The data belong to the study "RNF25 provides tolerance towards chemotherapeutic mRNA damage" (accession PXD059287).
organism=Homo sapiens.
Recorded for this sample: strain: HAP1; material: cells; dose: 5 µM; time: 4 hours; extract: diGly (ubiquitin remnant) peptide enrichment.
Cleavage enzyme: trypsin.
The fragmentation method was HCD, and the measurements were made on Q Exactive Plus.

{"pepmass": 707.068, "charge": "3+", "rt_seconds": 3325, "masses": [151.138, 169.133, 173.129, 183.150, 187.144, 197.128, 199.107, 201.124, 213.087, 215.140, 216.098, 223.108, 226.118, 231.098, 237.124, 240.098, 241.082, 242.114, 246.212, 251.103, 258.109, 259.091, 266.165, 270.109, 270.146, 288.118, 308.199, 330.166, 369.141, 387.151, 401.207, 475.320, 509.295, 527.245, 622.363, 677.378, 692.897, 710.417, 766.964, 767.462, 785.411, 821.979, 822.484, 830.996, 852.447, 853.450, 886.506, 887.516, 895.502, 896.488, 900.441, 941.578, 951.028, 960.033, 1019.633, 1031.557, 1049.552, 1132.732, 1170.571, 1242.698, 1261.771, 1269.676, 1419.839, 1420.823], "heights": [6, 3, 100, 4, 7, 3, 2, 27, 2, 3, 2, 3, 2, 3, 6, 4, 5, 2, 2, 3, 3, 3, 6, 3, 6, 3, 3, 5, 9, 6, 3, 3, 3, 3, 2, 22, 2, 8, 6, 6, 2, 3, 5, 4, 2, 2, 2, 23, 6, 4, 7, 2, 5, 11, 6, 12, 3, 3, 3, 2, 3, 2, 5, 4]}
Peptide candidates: {"SIEEQLGTEIK[Label:2H(4)]PIPSNIDK[Label:2H(4)]": "almost certain"}
Modifications: a SILAC label on K11 and a SILAC label on K19
Bond coverage: 12 of 18
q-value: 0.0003
Taxon: Homo sapiens
Neutral mass: 2118.182 Da
Assignments: y1 = 151.14, y2 = 266.17, y6 = 677.38, y8 = 887.52, y9 = 1019.63, y10 = 1132.73, y11 = 1261.77, y13 = 1419.84, y13^2 = 710.42, y14^2 = 766.96, y15^2 = 831.00, y16^2 = 895.50, y17^2 = 960.03, b2 = 201.12, b3 = 330.17, y15-18^2 = 821.98, y15-17^2 = 822.48, y16-18^2 = 886.51, y17-18^2 = 951.03, a2 = 173.13, int. TE-18 = 213.09, int. TE = 231.10, int. EQ-18 = 240.10, int. EE-18 = 241.08, int. IK[Label:2H(4)] = 246.21, int. EQ = 258.11, int. EE = 259.09, int. GTE-18 = 270.11, int. GTE = 288.12, int. PIP = 308.20, int. EEQ-18 = 369.14, int. EEQ = 387.15, int. LGTE = 401.21, int. PSNID = 527.25, y14^2 iso1 = 767.46